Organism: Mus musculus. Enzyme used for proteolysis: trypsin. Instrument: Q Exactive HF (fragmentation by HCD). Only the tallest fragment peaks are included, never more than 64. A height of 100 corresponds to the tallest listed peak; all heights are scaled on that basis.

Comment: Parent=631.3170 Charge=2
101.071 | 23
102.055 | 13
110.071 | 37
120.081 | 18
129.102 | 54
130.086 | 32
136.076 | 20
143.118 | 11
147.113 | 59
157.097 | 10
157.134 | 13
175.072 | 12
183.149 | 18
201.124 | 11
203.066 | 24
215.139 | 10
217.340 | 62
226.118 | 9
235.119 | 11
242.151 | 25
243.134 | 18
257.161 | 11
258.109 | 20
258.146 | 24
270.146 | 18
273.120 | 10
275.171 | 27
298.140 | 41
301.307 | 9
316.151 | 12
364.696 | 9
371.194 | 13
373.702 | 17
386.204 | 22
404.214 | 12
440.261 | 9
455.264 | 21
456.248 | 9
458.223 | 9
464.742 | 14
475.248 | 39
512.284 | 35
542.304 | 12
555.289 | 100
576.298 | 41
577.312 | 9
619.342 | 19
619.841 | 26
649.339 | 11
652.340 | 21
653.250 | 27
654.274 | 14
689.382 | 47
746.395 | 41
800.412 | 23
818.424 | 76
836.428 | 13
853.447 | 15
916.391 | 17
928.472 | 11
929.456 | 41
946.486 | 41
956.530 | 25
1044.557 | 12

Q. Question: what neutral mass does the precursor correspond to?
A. With 1.00728 as the proton mass, (m/z − 1.00728) × 2 = 1260.619 Da.

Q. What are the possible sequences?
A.
1. DSLQELTAEQK (prob. 99%)

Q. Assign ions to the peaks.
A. 101.071 = immonium Q | 102.055 = immonium E | 129.102 = y1-H2O | 130.086 = y1-NH3 | 147.113 = y1 | 175.072 = a2 | 201.124 = int. SL | 203.066 = b2 | 215.139 = int. LT | 242.151 = int. LQ | 243.134 = int. EL | 257.161 = y2-H2O | 258.109 = int. QE | 258.146 = y2-NH3 | 275.171 = y2 | 298.140 = b3-H2O | 316.151 = b3 | 371.194 = int. LQE | 386.204 = y3-H2O | 404.214 = y3 | 458.223 = y4-NH3 | 464.742 = y8-H2O^2 | 475.248 = y4 | 576.298 = y5 | 689.382 = y6 | 800.412 = y7-H2O | 818.424 = y7 | 928.472 = y8-H2O | 929.456 = y8-NH3 | 946.486 = y8